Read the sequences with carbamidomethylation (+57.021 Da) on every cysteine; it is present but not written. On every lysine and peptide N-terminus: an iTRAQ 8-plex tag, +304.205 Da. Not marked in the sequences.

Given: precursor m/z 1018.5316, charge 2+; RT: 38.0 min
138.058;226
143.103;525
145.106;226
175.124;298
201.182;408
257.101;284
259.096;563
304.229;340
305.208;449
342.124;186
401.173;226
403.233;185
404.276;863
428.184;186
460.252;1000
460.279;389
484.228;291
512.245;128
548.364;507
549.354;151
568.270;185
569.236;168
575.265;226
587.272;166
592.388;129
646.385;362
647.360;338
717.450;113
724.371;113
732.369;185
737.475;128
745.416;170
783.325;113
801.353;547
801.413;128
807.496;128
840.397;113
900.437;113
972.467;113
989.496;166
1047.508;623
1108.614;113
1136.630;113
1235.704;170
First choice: VQNVEDFVPEDGLDR (90%)
Mods: only the fixed ones | Chemical formula: C81[13C]7H138N23[15N]O31 | Matched intensity: 26% | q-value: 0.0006 | Precursor neutral mass: 2035.049 Da
Assigned peaks:
138.058;226 = unassigned
143.103;525 = unassigned
145.106;226 = unassigned
175.124;298 = unassigned
201.182;408 = unassigned
257.101;284 = unassigned
259.096;563 = unassigned
304.229;340 = unassigned
305.208;449 = unassigned
342.124;186 = unassigned
401.173;226 = unassigned
403.233;185 = y_3
404.276;863 = b_1
428.184;186 = unassigned
460.252;1000 = y_4
460.279;389 = unassigned
484.228;291 = unassigned
512.245;128 = unassigned
548.364;507 = unassigned
549.354;151 = unassigned
568.270;185 = unassigned
569.236;168 = unassigned
575.265;226 = unassigned
587.272;166 = unassigned
592.388;129 = unassigned
646.385;362 = b_3
647.360;338 = unassigned
717.450;113 = unassigned
724.371;113 = unassigned
732.369;185 = unassigned
737.475;128 = unassigned
745.416;170 = unassigned
783.325;113 = unassigned
801.353;547 = unassigned
801.413;128 = unassigned
807.496;128 = unassigned
840.397;113 = unassigned
900.437;113 = y_8
972.467;113 = unassigned
989.496;166 = unassigned
1047.508;623 = y_9
1108.614;113 = unassigned
1136.630;113 = unassigned
1235.704;170 = unassigned

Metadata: Sample from Rattus norvegicus. The study looks for brain proteins altered in sepsis-associated encephalopathy in a rat model. Rats got cecal ligation and puncture (CLP) or sham surgery, whole brains were taken 24 h later, and pooled brain lysates from both groups were compared by isobaric-labelled quantitative proteomics. Recorded for this sample: strain: Sprague-Dawley; material: whole brain tissue; time: 24 h after surgery; mixed groups: cecal ligation and puncture sepsis and sham surgery. The peptides result from digestion with trypsin. MS used: TripleTOF 5600.